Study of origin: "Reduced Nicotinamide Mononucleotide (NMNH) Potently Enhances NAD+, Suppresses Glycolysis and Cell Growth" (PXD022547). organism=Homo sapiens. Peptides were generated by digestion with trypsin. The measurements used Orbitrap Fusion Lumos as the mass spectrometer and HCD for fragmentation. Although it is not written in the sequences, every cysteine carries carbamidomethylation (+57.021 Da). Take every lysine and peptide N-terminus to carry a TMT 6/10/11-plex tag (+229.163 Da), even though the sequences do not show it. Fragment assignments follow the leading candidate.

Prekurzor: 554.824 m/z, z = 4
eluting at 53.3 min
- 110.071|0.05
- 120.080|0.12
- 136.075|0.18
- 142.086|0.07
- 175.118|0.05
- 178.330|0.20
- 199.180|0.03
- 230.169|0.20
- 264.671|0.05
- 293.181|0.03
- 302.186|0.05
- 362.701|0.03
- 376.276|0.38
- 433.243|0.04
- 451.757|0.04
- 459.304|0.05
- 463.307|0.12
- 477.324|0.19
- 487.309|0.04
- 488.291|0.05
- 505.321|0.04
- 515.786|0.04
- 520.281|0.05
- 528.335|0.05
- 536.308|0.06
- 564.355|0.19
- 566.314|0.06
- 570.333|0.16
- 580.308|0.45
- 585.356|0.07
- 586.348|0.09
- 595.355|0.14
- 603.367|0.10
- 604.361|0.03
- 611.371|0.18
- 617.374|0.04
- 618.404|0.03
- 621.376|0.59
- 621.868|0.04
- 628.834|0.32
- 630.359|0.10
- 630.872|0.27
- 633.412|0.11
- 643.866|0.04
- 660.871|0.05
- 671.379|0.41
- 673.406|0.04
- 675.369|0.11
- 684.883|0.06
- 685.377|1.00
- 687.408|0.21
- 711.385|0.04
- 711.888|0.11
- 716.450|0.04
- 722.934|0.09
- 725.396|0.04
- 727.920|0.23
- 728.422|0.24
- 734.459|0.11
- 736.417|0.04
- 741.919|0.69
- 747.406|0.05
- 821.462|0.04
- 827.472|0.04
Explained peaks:
| m/z | ion |
|---|---|
| 376.276 | y1 |
| 477.324 | y2 |
| 564.355 | y3 |
| 621.376 | y4 |
| 734.459 | y5 |
| 451.757 | b6²⁺ |
| 515.786 | b7²⁺ |
| 580.308 | b8²⁺ |
| 628.834 | b9²⁺ |
| 685.377 | b10²⁺ |
| 741.919 | b11²⁺ |
| 603.367 | y4-H2O |
| 302.186 | y4-H2O²⁺ |
| 716.450 | y5-H2O |
| 585.356 | y9-NH3²⁺ |
| 230.169 | cleaved tag |
Peptide candidates:
1. ALCATRQEPLLIGSTK: 99%
Mods: only the fixed ones; Molecular formula: C91[13C]8H172N24[15N]2O28S; Theoretical neutral mass: 2215.2764 Da; Species: Homo sapiens; Observed mass: 2215.267 Da; Order taken from the database: A1-R6